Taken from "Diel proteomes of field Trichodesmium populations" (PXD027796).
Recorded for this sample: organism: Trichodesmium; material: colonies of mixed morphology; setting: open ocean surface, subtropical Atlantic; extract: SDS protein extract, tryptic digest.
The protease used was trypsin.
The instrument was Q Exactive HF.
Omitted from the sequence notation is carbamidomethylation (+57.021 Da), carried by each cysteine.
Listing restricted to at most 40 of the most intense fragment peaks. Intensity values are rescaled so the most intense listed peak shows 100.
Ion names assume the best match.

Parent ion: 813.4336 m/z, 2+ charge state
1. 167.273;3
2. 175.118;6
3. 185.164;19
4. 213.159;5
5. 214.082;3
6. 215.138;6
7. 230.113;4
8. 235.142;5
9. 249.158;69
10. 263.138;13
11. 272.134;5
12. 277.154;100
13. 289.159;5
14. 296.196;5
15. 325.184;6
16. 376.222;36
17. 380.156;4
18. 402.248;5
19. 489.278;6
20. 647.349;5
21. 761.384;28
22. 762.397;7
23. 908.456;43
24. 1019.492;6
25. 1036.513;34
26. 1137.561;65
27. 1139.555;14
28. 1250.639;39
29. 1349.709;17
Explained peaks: 175.118 is y1+ +R | 289.159 is y2+ +N | 402.248 is y3+ +L | 489.278 is y4+ +S | 647.349 is y6+ +SA | 761.384 is y7+ +N | 908.456 is y8+ +F | 1036.513 is y9+ +Q | 1137.561 is y10+ +T | 1250.639 is y11+ +L | 1349.709 is y12+ +V | 277.154 is b2+ +IY | 376.222 is b3+ +V | 272.134 is y2-NH3+ | 1019.492 is y9-NH3+ | 249.158 is a2+ | 185.164 is VL-CO internal | 213.159 is VL internal | 215.138 is LT internal | 230.113 is TQ internal | 235.142 is YV-CO internal | 263.138 is YV internal
Putative IDs:
1. IYVLTQFNSASLNR: 99%
Modifications: none
Elemental formula: C73H116N20O22
Precursor mass error: -2.9 ppm
Intensity explained: 93%
Bonds covered: 11 of 13
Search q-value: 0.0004
Measured neutral mass: 1624.853 Da
Residues whose order the peaks leave open: I1-Y2, S9-A10